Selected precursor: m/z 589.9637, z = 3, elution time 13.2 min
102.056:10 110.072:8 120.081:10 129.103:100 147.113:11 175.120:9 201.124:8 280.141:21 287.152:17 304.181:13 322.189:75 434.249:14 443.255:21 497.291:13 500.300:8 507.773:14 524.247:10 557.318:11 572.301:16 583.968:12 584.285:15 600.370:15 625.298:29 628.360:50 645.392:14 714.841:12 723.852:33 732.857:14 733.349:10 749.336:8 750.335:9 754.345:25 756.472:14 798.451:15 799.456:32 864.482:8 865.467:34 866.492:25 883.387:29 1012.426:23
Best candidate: FRPVGAKEEETSDFR
Probability: 99%
Formula: C77H118N22O26
Mass error: +5.9 ppm
Intensity explained: 59%
Measured neutral mass: 1766.869 Da
Stretches of unproven order: F1-R2, P3-V4, S12-D13
Interpreted peaks: Imm-E at 102.056, Imm-F at 120.081, y1 at 175.120, b2-NH3 at 287.152, b2 at 304.181, y2 at 322.189, b8-H2O++ at 434.249, b8++ at 443.255, b4 at 500.300, b9++ at 507.773, y4 at 524.247, b5 at 557.318, b10++ at 572.301, precursor-H2O+++ at 583.968, precursor-NH3+++ at 584.285, a6 at 600.370, y5 at 625.298, b6 at 628.360, b13-H2O++ at 714.841, b13++ at 723.852, y13++ at 732.857, y6 at 754.345, y7 at 883.387, y8 at 1012.426

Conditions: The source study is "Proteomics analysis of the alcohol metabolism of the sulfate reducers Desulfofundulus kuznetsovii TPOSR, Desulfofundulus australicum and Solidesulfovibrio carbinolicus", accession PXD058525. Conditions of this sample: material: cells; genotype: wild type; treatment: electron donor: ethanol; dose: 20 mM; medium: sulfate basal medium with cobalt and vitamin B12; time: mid-exponential phase. Protein digestion was performed with trypsin. Fragmentation was carried out by HCD, with Orbitrap Exploris 480 as the instrument.